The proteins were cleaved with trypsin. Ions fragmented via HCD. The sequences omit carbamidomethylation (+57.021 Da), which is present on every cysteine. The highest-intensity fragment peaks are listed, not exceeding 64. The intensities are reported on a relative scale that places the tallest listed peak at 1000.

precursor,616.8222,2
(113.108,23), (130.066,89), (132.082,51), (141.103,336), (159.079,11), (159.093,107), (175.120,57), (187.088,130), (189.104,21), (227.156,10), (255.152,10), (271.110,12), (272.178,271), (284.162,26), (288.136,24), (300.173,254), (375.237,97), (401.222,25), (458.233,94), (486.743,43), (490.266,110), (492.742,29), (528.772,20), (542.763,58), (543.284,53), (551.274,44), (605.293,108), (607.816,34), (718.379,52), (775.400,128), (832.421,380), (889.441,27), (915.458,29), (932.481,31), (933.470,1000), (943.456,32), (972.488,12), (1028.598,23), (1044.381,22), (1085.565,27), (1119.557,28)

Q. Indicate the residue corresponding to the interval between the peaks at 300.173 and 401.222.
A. The gap amounts to 101.049; the matching residue is threonine (T) at residue mass 101.048.

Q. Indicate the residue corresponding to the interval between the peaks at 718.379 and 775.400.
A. Measured gap 57.021 versus residue mass 57.021: a match to glycine (G).

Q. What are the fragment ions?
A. y1 (175.12), y3 (375.24), y4 (490.27), y5 (605.29), y6 (718.38), y7 (775.40), y8 (832.42), y9 (933.47), y10 (1119.56), b2 (300.17), b3 (401.22), y9-H2O (915.46), y9-H2O^2 (458.23), y10-H2O^2 (551.27), a2 (272.18), precursor-H2O^2 (607.82), TG internal (159.08), WT internal (288.14), immonium W (159.09)

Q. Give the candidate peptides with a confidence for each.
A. LWTGGLDN[Deamidated]TVR
Certainty: secure, 99%